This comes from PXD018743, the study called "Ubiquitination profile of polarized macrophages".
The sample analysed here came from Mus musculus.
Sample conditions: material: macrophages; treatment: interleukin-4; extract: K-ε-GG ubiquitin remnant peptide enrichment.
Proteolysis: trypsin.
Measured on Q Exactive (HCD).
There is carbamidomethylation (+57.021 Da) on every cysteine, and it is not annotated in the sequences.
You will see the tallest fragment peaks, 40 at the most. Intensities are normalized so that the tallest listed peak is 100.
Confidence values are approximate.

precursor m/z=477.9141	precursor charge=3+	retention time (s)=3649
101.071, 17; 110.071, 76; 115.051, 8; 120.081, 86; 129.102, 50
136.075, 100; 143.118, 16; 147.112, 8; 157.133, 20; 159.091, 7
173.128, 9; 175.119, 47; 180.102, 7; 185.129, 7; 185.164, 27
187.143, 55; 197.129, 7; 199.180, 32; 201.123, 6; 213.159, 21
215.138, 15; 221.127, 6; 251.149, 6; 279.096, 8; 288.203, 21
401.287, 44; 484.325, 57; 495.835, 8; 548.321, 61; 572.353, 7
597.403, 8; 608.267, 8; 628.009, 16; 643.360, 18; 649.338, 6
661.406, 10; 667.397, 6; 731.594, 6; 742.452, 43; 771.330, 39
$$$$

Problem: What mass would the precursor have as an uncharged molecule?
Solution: With 1.00728 as the proton mass, (m/z − 1.00728) × 3 = 1430.720 Da.

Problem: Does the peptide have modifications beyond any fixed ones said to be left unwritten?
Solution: Yes. Present: a diglycine remnant of ubiquitin on K2 and oxidation on M7.

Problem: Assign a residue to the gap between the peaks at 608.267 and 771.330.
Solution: For a gap of 163.063, the match is tyrosine (Y), with residue mass 163.063.

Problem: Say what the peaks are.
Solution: imm Y = 136.075, y1 = 175.119, y2 = 288.203, y3 = 401.287, y4-64 = 484.325, y4 = 548.321, y5-64 = 597.403, b4 = 608.267, y5 = 661.406, b5 = 771.330

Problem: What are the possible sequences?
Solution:
1. SK[+114.0429]YDYLM[+15.9949]ILR (very high, 99%)

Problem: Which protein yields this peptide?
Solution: Terminal nucleotidyltransferase 5C (Tent5c, Q5SSF7), residues 302 to 311.